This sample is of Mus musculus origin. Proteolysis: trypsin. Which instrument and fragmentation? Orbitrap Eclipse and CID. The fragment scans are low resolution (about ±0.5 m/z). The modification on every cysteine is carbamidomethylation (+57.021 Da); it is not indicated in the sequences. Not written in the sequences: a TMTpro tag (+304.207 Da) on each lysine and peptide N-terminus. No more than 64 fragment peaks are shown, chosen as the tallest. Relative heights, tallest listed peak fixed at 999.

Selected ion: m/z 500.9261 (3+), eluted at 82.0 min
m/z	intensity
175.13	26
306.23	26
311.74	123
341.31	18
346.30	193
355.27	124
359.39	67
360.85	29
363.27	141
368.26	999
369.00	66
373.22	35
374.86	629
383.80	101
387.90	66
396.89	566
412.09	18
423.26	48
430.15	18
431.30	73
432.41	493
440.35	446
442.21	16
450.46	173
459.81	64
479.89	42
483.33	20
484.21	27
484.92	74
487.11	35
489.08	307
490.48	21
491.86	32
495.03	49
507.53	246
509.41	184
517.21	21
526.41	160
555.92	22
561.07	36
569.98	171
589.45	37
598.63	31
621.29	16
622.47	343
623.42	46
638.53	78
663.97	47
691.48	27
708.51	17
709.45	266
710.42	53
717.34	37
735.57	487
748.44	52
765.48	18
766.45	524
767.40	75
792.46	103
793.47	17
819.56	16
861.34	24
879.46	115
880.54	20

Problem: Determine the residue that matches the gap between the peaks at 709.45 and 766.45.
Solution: The match is glycine (G): gap 57.00, residue mass 57.02.

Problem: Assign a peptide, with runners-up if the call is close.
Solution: GFLSGPMGSGMR
Match probability: 99%

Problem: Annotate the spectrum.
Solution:
175.13,y1
306.23,y2
363.27,y3
450.46,y4
507.53,y5
638.53,y6
735.57,y7
368.26,y7++
792.46,y8
396.89,y8++
879.46,y9
440.35,y9++
509.41,b2
622.47,b3
709.45,b4
355.27,b4++
766.45,b5
383.80,b5++
432.41,b6++
526.41,b8++
569.98,b9++
598.63,b10++
663.97,b11++
346.30,y3-NH3
691.48,b4-H2O
748.44,b5-H2O
489.08,b7-H2O++
623.42,b3 13C
710.42,b4 13C
767.40,b5 13C
793.47,y8 13C
880.54,y9 13C

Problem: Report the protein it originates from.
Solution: Myelin expression factor 2 (Myef2, Q8C854), residues 495 to 506.